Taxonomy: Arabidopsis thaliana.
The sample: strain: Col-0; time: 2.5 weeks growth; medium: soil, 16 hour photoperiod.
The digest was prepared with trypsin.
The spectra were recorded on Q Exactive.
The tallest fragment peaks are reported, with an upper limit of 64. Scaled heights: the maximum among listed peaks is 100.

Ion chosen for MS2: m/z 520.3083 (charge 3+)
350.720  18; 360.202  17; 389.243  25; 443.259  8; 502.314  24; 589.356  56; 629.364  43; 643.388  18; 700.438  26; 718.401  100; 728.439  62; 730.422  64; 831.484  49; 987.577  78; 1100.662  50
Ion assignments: 389.243 is y3 | 589.356 is y5 | 718.401 is y6 | 831.484 is y7 | 987.577 is y9 | 1100.662 is y10 | 643.388 is y11^2 | 730.422 is y13^2 | 629.364 is b6 | 728.439 is b7 | 700.438 is a7 | 443.259 is internal-SK[+57.0215]IG
Interpretation: VSSK[+57.0215]IGVIESLLEK
Estimated confidence: 90%
Alternative assignments: nothing close
Modifications: carbamidomethylation on K4 | Elemental formula: C69H123N17O23 | Intensity explained: 91% | Precursor neutral mass: 1557.903 Da